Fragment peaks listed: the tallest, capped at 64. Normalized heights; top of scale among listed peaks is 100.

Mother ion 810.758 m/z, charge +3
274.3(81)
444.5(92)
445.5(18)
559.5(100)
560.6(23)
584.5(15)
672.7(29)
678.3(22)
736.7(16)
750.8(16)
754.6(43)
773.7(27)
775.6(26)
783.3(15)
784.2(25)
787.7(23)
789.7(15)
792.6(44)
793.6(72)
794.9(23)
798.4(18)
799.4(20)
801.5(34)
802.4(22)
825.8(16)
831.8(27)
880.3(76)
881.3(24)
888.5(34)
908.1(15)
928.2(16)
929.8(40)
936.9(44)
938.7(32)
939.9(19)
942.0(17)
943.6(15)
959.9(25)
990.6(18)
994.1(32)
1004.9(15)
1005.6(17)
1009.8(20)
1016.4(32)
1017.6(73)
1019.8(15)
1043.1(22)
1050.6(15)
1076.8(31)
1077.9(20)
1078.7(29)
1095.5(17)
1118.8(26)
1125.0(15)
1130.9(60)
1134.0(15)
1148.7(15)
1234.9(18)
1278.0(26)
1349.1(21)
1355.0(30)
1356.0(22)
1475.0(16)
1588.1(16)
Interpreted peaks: y4 at 444.5, y5 +D at 559.5, y6 +L at 672.7, y7 +E at 801.5, y8 +Q at 929.8, y9 +F at 1076.8, y18 2+ at 959.9, y19 2+ +I at 1016.4, b6 at 584.5, b8 +GI at 754.6, b10 +AL at 938.7, b11 +A at 1009.8, b14 +DMV at 1355.0, b14 2+ at 678.3, b17 2+ +FQE at 880.3, b18 2+ +L at 936.9, b19 2+ +D at 994.1, y13-H2O at 1475.0, b22-H2O 2+ at 1134.0, y4 isotope at 445.5, y5 isotope at 560.6, y7 isotope at 802.4, b10 isotope at 939.9, y9 isotope at 1077.9, b14 isotope at 1356.0
Match: ENGVIAGIALADMVFQELDPSLK
Reliability: 99%
Modified residues: none
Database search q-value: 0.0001
Taxon: Selaginella moellendorffii
Precursor neutral mass: 2429.252 Da

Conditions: Derived from Selaginella moellendorffii. Sample conditions: run type: fraction series; material: green tissue; extract: native protein extract, size exclusion chromatography; fraction: SEC fraction 26. Cleavage enzyme: trypsin. The instrument used was Orbitrap Fusion Lumos. MS2 resolution: low (0.5 m/z tolerance).